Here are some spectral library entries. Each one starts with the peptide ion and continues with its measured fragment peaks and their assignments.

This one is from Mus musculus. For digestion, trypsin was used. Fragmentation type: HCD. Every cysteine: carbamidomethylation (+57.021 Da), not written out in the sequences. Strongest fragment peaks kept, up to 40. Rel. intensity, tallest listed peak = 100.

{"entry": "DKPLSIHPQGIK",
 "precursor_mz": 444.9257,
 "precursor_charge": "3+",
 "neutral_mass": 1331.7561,
 "peakList": [[110.071, 16, "imm(H)"], [129.102, 69, "y1-H2O"], [130.086, 8, "y1-NH3"], [147.113, 9, "y1"], [149.045, 8], [167.056, 17], [175.119, 3], [183.149, 21], [184.108, 6], [198.124, 3], [209.092, 13], [211.144, 7], [223.064, 3], [225.043, 5], [226.119, 17, "b2-H2O"], [244.129, 4, "b2"], [271.669, 3, "y5²⁺"], [280.166, 4, "int PLS-H2O"], [283.140, 3, "int PQG"], [298.177, 6, "int PLS"], [317.219, 4, "y3"], [340.198, 3, "y6²⁺"], [341.018, 15], [342.998, 3], [359.029, 100], [363.886, 3, "y10³⁺"], [427.267, 4, "y4-H2O"], [428.251, 5, "y4-NH3"], [429.089, 7], [440.256, 4, "y8²⁺"], [496.799, 5, "y9²⁺"], [520.325, 3], [542.330, 26, "y5"], [545.325, 14, "y10²⁺"], [548.320, 5, "int PLSIH"], [661.378, 3], [679.390, 6, "y6"], [830.453, 3], [879.506, 18, "y8"], [992.590, 6, "y9"]]}
Conf.: firm

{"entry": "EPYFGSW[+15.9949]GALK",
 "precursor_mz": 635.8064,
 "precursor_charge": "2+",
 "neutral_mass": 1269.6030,
 "peakList": [[101.071, 3], [102.055, 5, "a1"], [110.071, 4], [120.081, 32, "imm(F)"], [129.102, 19, "y1-H2O"], [130.086, 8, "y1-NH3"], [136.076, 100, "imm(Y)"], [147.113, 15, "y1"], [173.129, 4], [175.087, 3], [175.119, 9], [181.097, 15], [199.108, 7, "a2"], [201.124, 3], [209.092, 19, "b2-H2O"], [233.129, 5, "int PY-CO"], [260.197, 7, "y2"], [261.124, 4, "int PY"], [283.145, 17, "int YF-CO"], [311.140, 3, "int YF"], [313.130, 4], [344.161, 7], [372.156, 5, "b3-H2O"], [388.256, 8, "y4"], [426.214, 3], [435.236, 8], [457.184, 3], [491.230, 4], [572.320, 20], [590.331, 3, "y5"], [677.363, 6, "y6"], [716.374, 7, "y7-H2O"], [734.385, 29, "y7"], [740.358, 3], [863.443, 4, "y8-H2O"], [881.454, 17, "y8"], [903.423, 4], [1044.516, 8, "y9"], [1076.573, 4], [1174.518, 4]]}
Conf.: good

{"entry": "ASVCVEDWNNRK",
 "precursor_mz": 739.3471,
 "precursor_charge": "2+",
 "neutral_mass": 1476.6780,
 "peakList": [[106.828, 5], [117.102, 6], [131.081, 8, "a2"], [133.043, 31, "imm(C(cam))"], [159.076, 16, "b2"], [159.113, 7], [232.111, 29, "int VC-CO"], [240.134, 36, "b3-H2O"], [258.144, 7, "b3"], [260.106, 28, "int VC"], [275.171, 11], [327.166, 17], [347.138, 6, "int SVC"], [389.148, 6, "int CVE"], [390.180, 8, "a4"], [400.164, 5, "b4-H2O"], [417.256, 7, "y3"], [418.175, 16, "b4"], [504.175, 7, "int CVED"], [530.761, 6, "y8²⁺"], [531.299, 15, "y4"], [589.283, 6], [602.264, 8, "y9-NH3²⁺"], [610.776, 43, "y9²⁺"], [660.311, 22, "y10²⁺"], [700.352, 5, "y5-NH3"], [703.827, 11, "y11²⁺"], [717.378, 53, "y5"], [832.405, 45, "y6"], [833.352, 9], [932.421, 7], [943.437, 10, "y7-H2O"], [944.422, 12, "y7-NH3"], [961.447, 100, "y7"], [1043.491, 7, "y8-NH3"], [1060.515, 66, "y8"], [1092.451, 8], [1203.521, 11, "y9-NH3"], [1220.546, 70, "y9"], [1319.614, 7, "y10"]]}
Conf.: firm

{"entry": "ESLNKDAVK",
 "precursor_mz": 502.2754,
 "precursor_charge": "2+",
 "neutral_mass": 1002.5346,
 "peakList": [[102.055, 25, "a1"], [129.102, 89, "y1-H2O"], [130.086, 70, "y1-NH3"], [141.102, 20], [147.113, 100, "y1"], [169.097, 12], [171.076, 15], [173.129, 18], [175.119, 9], [189.087, 19, "a2"], [199.071, 23, "b2-H2O"], [199.108, 13], [217.082, 17, "b2"], [226.119, 9], [227.103, 11], [232.141, 12], [246.181, 12, "y2"], [299.062, 10], [317.219, 23, "y3"], [394.238, 14, "y7²⁺"], [414.236, 9, "y4-H2O"], [432.245, 17, "y4"], [437.754, 25, "y8²⁺"], [458.239, 10], [467.244, 37], [484.757, 9], [493.269, 52, "parent-H2O²⁺"], [528.278, 11], [549.315, 12], [560.341, 20, "y5"], [638.836, 11], [669.321, 24, "b6-H2O"], [674.384, 51, "y6"], [707.384, 46], [740.358, 24, "b7-H2O"], [758.368, 15, "b7"], [787.467, 19, "y7"], [818.416, 8], [836.427, 48], [874.502, 9, "y8"]]}
Conf.: firm